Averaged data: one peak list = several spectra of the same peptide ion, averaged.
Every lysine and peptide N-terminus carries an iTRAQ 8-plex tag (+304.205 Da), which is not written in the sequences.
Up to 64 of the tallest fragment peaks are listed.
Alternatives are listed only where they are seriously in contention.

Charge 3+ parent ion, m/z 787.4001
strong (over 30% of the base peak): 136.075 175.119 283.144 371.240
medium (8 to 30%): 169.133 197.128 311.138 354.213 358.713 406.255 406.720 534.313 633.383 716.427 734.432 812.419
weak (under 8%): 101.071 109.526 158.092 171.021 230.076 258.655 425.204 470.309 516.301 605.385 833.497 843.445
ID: TQVTVEYYNDNGAMVPVR
Est. probability: 99%
Also possible: none in contention
Mods: only the fixed ones; Formula: C96[13C]7H162N27[15N]O33S; Monoisotopic mass: 2359.1785 Da; Backbone bonds with an ion: 9 of 17; Protein match: S-adenosylmethionine synthase 2 (SAM2, P17562); Protein positions: 170-187; Stretches of unproven order: E6-D10, N11-M14, P16-V17
Explained peaks:
175.119 → y1
371.240 → y3
470.309 → y4
843.445 → y8
406.255 → b1
534.313 → b2
633.383 → b3
734.432 → b4
833.497 → b5
158.092 → y1-NH3
354.213 → y3-NH3
516.301 → b2-H2O
716.427 → b4-H2O
605.385 → a3
169.133 → int VP-CO
197.128 → int VP
230.076 → int ND
101.071 → immonium Q
136.075 → immonium Y

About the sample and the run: Sample origin: Arabidopsis thaliana. Fragmented by HCD.